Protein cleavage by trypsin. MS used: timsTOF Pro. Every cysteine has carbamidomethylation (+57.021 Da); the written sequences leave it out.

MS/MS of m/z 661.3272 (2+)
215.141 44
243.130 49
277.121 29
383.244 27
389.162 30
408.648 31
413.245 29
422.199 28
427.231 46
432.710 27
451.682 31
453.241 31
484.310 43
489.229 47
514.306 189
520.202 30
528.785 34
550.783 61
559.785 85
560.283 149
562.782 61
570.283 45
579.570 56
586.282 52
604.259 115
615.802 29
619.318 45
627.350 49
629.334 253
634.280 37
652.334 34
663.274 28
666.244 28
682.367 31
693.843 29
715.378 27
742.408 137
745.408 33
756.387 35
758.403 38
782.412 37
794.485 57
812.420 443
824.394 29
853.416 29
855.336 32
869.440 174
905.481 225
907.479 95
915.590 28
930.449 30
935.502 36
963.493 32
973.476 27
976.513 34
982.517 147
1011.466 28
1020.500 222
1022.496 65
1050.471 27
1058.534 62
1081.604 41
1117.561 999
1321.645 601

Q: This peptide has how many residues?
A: A total of 12 residues.

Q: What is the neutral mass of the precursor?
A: Using (m/z − 1.00728) × 2, the mass is 1320.640 Da.

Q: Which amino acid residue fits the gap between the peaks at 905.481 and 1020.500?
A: The two peaks differ by 115.019; this matches aspartate (D), residue mass 115.027.

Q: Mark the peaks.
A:
| m/z | ion |
|---|---|
| 514.306 | y5 |
| 629.334 | y6 +D |
| 742.408 | y7 +L |
| 905.481 | y8 +Y |
| 453.241 | y8^2 |
| 1020.500 | y9 +D |
| 1117.561 | y10 +P |
| 1050.471 | b10 |
| 383.244 | y3-NH3 |
| 550.783 | y10-NH3^2 |
| 652.334 | precursor-H2O^2 |
| 1321.645 | precursor |
| 489.229 | int(PDYL) |
| 604.259 | int(PDYLD) |

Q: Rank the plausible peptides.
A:
* GFPDYLDGGKPR: almost certain, 99%

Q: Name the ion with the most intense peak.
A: Peak m/z 1117.561 -> y10: the last 10 residues (PDYLDGGKPR), charge 1+.

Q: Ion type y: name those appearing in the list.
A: y5, y6, y7, y8, y9 and y10.

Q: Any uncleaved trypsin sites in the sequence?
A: No missed cleavages.

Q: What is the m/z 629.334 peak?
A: At m/z 629.334 the ion is y6, which denotes the last 6 residues (DGGKPR), charge 1+.